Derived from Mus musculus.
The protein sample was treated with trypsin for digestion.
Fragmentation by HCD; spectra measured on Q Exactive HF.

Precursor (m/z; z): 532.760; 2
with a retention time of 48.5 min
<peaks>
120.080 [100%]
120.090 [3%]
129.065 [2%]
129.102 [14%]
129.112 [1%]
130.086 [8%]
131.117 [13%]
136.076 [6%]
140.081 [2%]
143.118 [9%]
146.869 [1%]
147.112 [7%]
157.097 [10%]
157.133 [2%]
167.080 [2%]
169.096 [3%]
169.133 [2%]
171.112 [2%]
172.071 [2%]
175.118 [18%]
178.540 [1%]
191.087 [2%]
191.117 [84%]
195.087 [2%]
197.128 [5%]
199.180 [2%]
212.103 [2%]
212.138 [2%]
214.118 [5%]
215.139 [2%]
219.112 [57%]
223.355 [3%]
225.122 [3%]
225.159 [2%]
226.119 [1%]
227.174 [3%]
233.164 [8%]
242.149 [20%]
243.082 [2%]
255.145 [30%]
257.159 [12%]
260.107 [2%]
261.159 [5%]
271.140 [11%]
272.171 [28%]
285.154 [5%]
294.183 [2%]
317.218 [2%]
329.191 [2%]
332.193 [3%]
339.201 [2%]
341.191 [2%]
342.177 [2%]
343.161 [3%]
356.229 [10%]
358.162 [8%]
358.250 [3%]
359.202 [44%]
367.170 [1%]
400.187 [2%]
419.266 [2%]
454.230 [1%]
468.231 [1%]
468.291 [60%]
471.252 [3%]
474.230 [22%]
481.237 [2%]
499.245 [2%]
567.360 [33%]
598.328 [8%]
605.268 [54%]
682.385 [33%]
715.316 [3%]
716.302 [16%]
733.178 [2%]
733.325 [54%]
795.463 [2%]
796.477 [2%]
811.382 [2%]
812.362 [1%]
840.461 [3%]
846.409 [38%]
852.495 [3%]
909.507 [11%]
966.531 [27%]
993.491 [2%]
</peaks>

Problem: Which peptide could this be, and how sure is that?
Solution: AFLQMDSPR [99%]

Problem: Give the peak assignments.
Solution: 175.118: y1, 272.171: y2, 359.202: y3, 474.230: y4, 605.268: y5, 733.325: y6, 367.170: y6++, 846.409: y7, 219.112: b2, 332.193: b3, 255.145: y2-NH3, 341.191: y3-H2O, 342.177: y3-NH3, 715.316: y6-H2O, 716.302: y6-NH3, 358.162: y6-H2O++, 191.117: a2, 233.164: internal FL-CO, 242.149: internal LQ, 260.107: internal QM, 261.159: internal FL, 120.080: imm(F), 129.112: imm(R)
Probable co-eluting peptide: VGGGIDVPVPR, charge 2, m/z 533.30; its peaks: 157.097: b2, 214.118: b3, 271.140: b4, 468.291: y4, 567.360: y5, 682.385: y6, 852.495: y8, 909.507: y9, 966.531: y10